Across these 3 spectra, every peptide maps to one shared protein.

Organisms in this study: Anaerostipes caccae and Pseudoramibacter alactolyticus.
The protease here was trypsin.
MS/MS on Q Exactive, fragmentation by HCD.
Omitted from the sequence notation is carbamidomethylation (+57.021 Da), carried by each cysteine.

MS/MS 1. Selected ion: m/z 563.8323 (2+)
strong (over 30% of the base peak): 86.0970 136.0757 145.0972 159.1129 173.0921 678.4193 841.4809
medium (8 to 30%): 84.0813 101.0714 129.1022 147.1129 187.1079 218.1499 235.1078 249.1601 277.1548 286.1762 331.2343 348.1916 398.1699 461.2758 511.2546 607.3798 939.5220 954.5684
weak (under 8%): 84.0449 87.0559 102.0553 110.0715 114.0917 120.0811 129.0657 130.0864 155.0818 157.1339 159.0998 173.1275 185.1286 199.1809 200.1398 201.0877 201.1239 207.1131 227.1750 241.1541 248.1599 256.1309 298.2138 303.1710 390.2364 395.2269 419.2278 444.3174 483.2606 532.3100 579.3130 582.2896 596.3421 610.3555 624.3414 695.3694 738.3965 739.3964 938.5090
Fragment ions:
* 147.1129 = y1
* 218.1499 = y2
* 331.2343 = y3
* 444.3174 = y4
* 607.3798 = y5
* 678.4193 = y6
* 841.4809 = y7
* 954.5684 = y8
* 173.0921 = b2
* 286.1762 = b3
* 129.1022 = y1-H2O
* 130.0864 = y1-NH3
* 200.1398 = y2-H2O
* 201.1239 = y2-NH3
* 155.0818 = b2-H2O
* 145.0972 = a2
* 157.1339 = int(AL-CO)
* 185.1286 = int(AL)
* 199.1809 = int(LI-CO)
* 207.1131 = int(YA-CO)
* 227.1750 = int(LI)
* 235.1078 = int(YA)
* 249.1601 = int(LY-CO)
* 277.1548 = int(LY)
* 298.2138 = int(LIA)
* 348.1916 = int(ALY)
* 390.2364 = int(YLI)
* 398.1699 = int(YAY)
* 419.2278 = int(ALYA)
* 461.2758 = int(AYLI)
* 511.2546 = int(LYAY)
* 84.0813 = immonium K-NH3
* 86.0970 = immonium L/I
* 136.0757 = immonium Y
Rank 1: TALYAYLIAK
Reliability: 99%

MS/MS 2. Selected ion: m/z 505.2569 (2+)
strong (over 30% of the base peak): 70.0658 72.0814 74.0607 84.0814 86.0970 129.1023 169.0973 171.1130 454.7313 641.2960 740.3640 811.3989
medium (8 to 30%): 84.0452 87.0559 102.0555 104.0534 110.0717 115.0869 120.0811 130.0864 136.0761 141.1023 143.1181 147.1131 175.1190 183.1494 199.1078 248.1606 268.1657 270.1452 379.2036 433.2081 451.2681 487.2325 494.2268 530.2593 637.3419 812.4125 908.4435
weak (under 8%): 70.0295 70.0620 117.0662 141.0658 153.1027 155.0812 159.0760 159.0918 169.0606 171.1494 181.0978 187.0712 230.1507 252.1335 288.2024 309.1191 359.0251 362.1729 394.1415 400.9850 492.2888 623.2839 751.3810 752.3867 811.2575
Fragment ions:
* 147.1131 = y1
* 248.1606 = y2
* 379.2036 = y3
* 494.2268 = y4
* 641.2960 = y5
* 740.3640 = y6
* 811.3989 = y7
* 454.7313 = y8(2+)
* 199.1078 = b2
* 270.1452 = b3
* 129.1023 = y1-H2O
* 130.0864 = y1-NH3
* 230.1507 = y2-H2O
* 362.1729 = y3-NH3
* 623.2839 = y5-H2O
* 181.0978 = b2-H2O
* 252.1335 = b3-H2O
* 74.0607 = a1
* 171.1130 = a2
* 141.1023 = int(PA-CO)
* 169.0973 = int(PA)
* 268.1657 = int(PAV)
* 394.1415 = int(FDM)
* 433.2081 = int(AVFD)
* 530.2593 = int(PAVFD)
* 70.0658 = immonium P
* 72.0814 = immonium V
* 84.0814 = immonium K-NH3
* 104.0534 = immonium M
* 120.0811 = immonium F
Rank 1: TPAVFDMTK
Reliability: 99%

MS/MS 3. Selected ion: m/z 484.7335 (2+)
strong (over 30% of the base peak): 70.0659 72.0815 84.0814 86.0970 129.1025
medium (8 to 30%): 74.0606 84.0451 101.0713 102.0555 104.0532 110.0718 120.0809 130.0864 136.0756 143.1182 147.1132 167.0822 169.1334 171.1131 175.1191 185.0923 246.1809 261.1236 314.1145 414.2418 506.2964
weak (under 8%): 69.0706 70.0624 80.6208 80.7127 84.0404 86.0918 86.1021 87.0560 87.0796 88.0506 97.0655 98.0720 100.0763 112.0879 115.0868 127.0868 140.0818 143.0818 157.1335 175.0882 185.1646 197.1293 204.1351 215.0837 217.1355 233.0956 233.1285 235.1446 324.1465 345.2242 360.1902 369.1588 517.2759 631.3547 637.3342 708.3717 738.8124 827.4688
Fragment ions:
* 147.1132 = y1
* 246.1809 = y2
* 506.2964 = y4
* 637.3342 = y5
* 708.3717 = y6
* 129.1025 = y1-H2O
* 130.0864 = y1-NH3
* 314.1145 = b3-H2O
* 102.0555 = a1
* 233.0956 = a2
* 360.1902 = int(PYV)
* 70.0659 = immonium P
* 72.0815 = immonium V
* 84.0451 = immonium E-H2O
* 84.0814 = immonium K-NH3
* 104.0532 = immonium M
* 136.0756 = immonium Y
Rank 1: EMAMPYVK
Reliability: 98%

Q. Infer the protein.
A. Glutamate--tRNA ligase (gltX, B0MJ99, Anaerostipes caccae).

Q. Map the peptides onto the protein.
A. TALYAYLIAK (8-17), TPAVFDMTK (295-303), EMAMPYVK (322-329).

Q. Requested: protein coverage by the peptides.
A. covered=27; length=471 residues; coverage=6%